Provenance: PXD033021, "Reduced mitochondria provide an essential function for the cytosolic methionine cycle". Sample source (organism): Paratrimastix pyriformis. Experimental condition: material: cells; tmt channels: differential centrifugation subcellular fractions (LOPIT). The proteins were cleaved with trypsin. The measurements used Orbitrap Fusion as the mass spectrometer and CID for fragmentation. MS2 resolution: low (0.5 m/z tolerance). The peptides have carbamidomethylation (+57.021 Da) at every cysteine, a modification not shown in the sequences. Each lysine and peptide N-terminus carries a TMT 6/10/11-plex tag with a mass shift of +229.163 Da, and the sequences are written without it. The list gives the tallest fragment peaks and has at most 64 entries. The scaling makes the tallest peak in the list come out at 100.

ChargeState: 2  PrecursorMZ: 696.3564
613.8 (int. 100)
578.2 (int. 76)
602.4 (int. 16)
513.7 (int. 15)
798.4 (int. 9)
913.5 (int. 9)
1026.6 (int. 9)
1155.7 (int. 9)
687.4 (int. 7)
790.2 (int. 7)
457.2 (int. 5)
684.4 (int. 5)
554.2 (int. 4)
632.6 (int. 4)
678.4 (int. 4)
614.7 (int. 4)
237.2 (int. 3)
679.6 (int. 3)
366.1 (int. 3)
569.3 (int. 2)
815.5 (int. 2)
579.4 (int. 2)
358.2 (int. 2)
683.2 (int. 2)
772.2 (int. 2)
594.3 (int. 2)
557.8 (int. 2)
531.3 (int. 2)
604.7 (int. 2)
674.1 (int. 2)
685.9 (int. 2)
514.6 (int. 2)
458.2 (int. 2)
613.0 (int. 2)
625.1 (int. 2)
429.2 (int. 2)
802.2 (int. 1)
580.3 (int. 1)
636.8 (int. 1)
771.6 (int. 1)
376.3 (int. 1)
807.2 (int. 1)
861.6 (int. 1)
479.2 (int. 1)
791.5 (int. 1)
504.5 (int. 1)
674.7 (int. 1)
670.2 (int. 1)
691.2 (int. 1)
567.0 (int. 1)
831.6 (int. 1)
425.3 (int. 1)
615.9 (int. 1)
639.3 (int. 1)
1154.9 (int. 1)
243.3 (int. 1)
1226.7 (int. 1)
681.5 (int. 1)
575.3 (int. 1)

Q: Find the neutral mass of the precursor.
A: The calculation (m/z − 1.00728) × 2 returns 1390.698 Da.

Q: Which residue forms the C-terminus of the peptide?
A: It is phenylalanine (F).

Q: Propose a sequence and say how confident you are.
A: DWAPVDLEAF (prob. 99%)

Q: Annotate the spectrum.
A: 237.2 -> y(2); 366.1 -> y(3); 602.4 -> b(3); 687.4 -> prec-H2O^2; 798.4 -> b(5); 913.5 -> b(6); 1026.6 -> b(7); 1155.7 -> b(8)

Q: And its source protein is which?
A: Narbonolide/10-deoxymethynolide synthase PikA1 (PAPYR_8948, A0ABQ8U9J5), residues 3905 to 3914.

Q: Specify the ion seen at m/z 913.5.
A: The peak at m/z 913.5 is b(6): the first 6 residues (DWAPVD), charge 1+.

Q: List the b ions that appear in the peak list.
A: b3, b5, b6, b7 and b8.

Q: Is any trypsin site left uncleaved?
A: None were missed.